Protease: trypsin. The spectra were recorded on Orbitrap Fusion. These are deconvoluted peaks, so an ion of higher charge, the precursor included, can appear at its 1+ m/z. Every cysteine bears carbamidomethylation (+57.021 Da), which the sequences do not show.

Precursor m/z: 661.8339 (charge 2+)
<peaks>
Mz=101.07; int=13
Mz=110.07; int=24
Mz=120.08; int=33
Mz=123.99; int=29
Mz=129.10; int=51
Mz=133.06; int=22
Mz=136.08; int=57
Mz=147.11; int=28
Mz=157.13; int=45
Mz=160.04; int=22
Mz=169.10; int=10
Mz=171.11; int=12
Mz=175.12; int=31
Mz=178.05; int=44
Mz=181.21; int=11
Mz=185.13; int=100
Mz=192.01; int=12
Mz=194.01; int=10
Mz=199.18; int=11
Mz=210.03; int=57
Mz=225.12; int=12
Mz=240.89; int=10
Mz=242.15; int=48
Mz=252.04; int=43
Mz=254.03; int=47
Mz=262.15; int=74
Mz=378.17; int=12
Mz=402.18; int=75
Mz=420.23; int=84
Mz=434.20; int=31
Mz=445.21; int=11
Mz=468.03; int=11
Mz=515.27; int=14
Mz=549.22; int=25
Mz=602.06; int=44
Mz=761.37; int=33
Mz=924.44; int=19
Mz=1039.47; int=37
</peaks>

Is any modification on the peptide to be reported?
No, there is none to report.

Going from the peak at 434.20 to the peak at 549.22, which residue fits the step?
The observed gap, 115.02, agrees with the residue mass of aspartate (D), 115.03.

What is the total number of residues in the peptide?
It has 12 residues.

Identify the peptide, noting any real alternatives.
* LAVDYVLDGDSR, secure

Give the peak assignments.
y1 at 175.12; y2 at 262.15; y4 at 434.20; y5 at 549.22; y7 at 761.37; y8 at 924.44; y9 at 1039.47; b2 at 185.13; a2 at 157.13; int(VDY) at 378.17; Y immonium at 136.08

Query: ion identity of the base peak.
Peak m/z 185.13 -> b2: the first 2 residues (LA), charge 1+.

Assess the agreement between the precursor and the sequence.
+1.4 ppm, based on a calculated m/z of 661.8330.